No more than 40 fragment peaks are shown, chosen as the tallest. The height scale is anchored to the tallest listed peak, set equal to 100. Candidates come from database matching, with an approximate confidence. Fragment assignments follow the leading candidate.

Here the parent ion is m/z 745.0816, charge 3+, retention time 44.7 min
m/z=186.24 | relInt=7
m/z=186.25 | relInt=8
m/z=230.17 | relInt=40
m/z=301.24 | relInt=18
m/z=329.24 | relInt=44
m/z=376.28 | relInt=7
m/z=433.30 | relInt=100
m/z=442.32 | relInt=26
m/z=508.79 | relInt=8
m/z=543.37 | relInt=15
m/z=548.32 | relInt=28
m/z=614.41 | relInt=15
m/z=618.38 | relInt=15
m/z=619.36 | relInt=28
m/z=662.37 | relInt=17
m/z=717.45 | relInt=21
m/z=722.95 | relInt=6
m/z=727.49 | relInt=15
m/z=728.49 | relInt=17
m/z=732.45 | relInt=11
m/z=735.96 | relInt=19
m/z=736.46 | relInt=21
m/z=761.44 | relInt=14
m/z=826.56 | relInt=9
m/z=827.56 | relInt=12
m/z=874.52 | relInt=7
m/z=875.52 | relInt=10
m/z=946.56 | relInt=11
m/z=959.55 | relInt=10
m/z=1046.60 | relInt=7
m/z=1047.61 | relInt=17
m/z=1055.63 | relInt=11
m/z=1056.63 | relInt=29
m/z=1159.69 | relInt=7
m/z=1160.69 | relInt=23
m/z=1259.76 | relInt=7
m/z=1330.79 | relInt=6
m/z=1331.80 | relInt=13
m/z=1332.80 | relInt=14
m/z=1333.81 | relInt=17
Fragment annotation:
- 376.28: y1
- 433.30: y2
- 548.32: y3
- 619.36: y4
- 732.45: y5
- 618.38: b4
- 717.45: b5
- 959.55: b8
- 230.17: cleaved tag
Likeliest peptide: (tmt)-GAFIVGGQGGEGELLAN(deam)GK(tmt) (90%)
Theoretical neutral mass: 2232.2156 Da; Precursor error: +3.3 ppm; Explained intensity: 37%; Cleavages seen: 8 of 18

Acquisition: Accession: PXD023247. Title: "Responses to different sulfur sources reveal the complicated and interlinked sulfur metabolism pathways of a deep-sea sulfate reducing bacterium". Derived from Oceanidesulfovibrio marinus. Proteolysis was carried out with trypsin. MS/MS on Q Exactive Plus, fragmentation by HCD.